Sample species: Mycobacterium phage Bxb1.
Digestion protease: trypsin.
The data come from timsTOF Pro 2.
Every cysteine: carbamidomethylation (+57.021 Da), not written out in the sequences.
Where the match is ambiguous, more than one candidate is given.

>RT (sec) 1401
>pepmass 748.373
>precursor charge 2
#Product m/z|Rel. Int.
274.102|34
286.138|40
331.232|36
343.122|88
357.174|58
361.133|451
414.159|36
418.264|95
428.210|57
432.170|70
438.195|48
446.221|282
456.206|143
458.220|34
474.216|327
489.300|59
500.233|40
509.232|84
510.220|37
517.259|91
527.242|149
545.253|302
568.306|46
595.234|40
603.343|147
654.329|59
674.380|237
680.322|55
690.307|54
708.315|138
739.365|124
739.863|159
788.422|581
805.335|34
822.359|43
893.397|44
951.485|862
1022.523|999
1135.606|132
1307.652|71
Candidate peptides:
  STGDIAYNANASAIK | 99%
PTMs: none; Chemical formula: C63H102N18O24; Share of listed intensity explained: 93%; Cleavages seen: 10 of 14; Protein: Major tail protein (19, Q9B0A2); Taxon: Mycobacterium phage; Measured neutral mass: 1494.731 Da; Residues the ladder does not order: S1-T2, G3-D4, A13-K15
Assignments: 331.232 y3, 418.264 y4, 489.300 y5, 603.343 y6, 674.380 y7, 788.422 y8, 951.485 y9, 1022.523 y10, 1135.606 y11, 568.306 y11^2+, 1307.652 y13, 654.329 y13^2+, 361.133 b4, 474.216 b5, 545.253 b6, 708.315 b7, 822.359 b8, 893.397 b9, 343.122 b4-18, 456.206 b5-18, 527.242 b6-18, 690.307 b7-18, 805.335 b8-17, 446.221 a5, 517.259 a6, 680.322 a7, 739.365 prec-18^2+, 739.863 prec-17^2+, 274.102 int TGD, 286.138 int GDI, 357.174 int GDIA